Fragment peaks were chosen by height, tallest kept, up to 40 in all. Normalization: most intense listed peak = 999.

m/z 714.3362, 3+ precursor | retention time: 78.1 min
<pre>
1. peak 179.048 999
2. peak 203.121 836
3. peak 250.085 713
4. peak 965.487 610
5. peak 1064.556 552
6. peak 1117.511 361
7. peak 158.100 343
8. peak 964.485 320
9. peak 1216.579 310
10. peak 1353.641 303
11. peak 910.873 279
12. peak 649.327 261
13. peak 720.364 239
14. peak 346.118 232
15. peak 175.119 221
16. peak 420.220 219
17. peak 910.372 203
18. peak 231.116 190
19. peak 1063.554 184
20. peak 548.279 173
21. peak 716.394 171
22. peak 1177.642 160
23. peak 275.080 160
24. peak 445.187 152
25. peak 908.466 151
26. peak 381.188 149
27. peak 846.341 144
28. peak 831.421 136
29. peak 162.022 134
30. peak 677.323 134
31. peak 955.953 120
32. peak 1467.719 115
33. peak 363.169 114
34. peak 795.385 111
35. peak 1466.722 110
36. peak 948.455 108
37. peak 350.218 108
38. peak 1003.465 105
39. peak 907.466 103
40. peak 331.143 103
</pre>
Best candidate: MVNC[Carbamidomethyl]AVIHVNGDDAEEVLR - high
Formula: C88H145N27O31S2
Monoisotopic mass: 2140.0041 Da
Error: -8.1 ppm
Share of listed intensity explained: 37%
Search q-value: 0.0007
Precursor neutral mass: 2139.987 Da
Order not shown by the fragments: M1-V2, N3-V6, G11-D12, A14-L18
Annotated peaks: 175.119 (y1); 203.121 (a2); 231.116 (b2); 331.143 (internal C[Carbamidomethyl]AV); 346.118 (internal NC[Carbamidomethyl]A); 350.218 (internal VIH); 445.187 (internal VNC[Carbamidomethyl]A); 677.323 (y12++); 716.394 (y6); 831.421 (y7); 955.953 (y17++); 1003.465 (y9); 1117.511 (y10); 1216.579 (y11); 1353.641 (y12); 1466.722 (y13); 1467.719 (y13 isotope)

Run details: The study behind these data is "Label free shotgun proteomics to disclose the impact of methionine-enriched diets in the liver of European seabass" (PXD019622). This one is from Dicentrarchus labrax. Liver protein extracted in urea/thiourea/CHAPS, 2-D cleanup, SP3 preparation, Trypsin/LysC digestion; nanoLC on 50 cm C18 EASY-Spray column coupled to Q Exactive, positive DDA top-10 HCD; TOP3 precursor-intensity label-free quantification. Conditions of this sample: material: liver; time: 85 days of feeding. Cleaved with trypsin. The instrument was Q Exactive.